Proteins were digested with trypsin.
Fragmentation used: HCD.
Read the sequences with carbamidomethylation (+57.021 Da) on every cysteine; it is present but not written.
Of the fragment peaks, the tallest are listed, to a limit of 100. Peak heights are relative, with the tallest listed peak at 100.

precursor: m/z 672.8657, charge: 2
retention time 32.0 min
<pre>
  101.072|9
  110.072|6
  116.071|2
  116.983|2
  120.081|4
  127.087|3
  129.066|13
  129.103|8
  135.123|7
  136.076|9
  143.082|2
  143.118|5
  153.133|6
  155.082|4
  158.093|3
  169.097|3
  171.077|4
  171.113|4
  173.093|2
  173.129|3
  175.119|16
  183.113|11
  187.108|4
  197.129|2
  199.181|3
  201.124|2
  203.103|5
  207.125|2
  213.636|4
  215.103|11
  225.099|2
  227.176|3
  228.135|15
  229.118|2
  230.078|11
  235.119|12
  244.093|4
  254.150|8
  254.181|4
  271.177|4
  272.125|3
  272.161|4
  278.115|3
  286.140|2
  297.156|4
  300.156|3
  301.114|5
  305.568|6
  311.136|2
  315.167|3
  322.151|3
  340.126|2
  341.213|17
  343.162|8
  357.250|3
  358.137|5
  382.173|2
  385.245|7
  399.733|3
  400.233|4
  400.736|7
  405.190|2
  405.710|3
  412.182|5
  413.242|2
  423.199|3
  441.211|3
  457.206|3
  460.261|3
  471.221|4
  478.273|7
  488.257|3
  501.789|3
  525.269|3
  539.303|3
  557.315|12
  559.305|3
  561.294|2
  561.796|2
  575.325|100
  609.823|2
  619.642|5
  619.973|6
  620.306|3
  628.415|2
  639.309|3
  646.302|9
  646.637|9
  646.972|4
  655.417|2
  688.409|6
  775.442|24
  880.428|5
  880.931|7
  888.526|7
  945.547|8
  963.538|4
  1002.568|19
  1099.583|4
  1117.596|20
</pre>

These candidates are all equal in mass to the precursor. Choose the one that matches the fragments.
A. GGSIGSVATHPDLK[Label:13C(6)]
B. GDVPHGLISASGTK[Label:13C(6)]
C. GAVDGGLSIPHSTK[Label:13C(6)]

C
Looking at matched b and y ions, we get 2 for A, 3 for B and 17 for C.

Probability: 0.99
Peak labels: a2+ = 101.072, Imm-H = 110.072, b2+ = 129.066, y1-H2O+ = 135.123, internal AV-CO = 143.118, y1+ = 153.133, internal AV = 171.113, internal LS-CO = 173.129, internal LS-H2O = 183.113, internal VD-CO = 187.108, internal LS = 201.124, internal PH-CO = 207.125, internal VD = 215.103, internal HS = 225.099, b3+ = 228.135, internal DGG = 230.078, internal PH = 235.119, y2+ = 254.181, internal VDG = 272.125, internal AVD = 286.140, a4+ = 315.167, internal PHS = 322.151, y3+ = 341.213, b4+ = 343.162, b5-H2O+ = 382.173, internal PHST = 423.199, b6+ = 457.206, y4-H2O+ = 460.261, y4+ = 478.273, y10++ = 501.789, y5-H2O+ = 557.315, y11++ = 559.305, y5+ = 575.325, b8-H2O+ = 639.309, y6+ = 688.409, y7+ = 775.442, y8+ = 888.526, y9+ = 945.547, y10+ = 1002.568, y11-H2O+ = 1099.583, y11+ = 1117.596